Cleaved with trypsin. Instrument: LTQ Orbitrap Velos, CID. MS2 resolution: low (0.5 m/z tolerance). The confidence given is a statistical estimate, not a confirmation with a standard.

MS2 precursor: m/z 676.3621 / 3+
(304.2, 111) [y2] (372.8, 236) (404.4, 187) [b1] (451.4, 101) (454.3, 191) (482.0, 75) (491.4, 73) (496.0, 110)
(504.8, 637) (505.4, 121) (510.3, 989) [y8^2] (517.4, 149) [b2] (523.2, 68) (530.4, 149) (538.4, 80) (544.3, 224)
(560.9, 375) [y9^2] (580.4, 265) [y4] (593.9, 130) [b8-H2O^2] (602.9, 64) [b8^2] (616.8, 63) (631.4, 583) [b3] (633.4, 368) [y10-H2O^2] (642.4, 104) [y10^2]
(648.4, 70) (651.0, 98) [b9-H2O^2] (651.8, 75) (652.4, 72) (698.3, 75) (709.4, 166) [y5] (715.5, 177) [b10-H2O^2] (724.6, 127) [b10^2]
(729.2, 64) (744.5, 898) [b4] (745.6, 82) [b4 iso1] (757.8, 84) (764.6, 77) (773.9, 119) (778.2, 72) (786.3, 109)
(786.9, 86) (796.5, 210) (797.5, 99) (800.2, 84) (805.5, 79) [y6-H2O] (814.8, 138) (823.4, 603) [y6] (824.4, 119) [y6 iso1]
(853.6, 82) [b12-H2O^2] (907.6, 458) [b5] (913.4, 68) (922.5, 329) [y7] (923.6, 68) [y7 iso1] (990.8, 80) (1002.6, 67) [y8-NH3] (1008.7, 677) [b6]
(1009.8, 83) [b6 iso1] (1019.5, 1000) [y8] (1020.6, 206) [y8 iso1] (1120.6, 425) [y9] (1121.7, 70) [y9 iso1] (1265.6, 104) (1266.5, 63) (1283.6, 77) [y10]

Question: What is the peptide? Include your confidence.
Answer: (itraq8)-VLNLYTPVNEFEER
Match probability: 99%

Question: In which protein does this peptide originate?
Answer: Unconventional myosin-Va (Myo5a, Q9QYF3, Rattus norvegicus), residues 1755 to 1768.

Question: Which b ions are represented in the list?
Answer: b1, b2, b3, b4, b5, b6, b8 and b10.

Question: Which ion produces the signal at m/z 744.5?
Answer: The signal at m/z 744.5 is annotated b4: the first 4 residues (VLNL), charge 1+.

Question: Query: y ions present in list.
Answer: y2, y4, y5, y6, y7, y8, y9 and y10.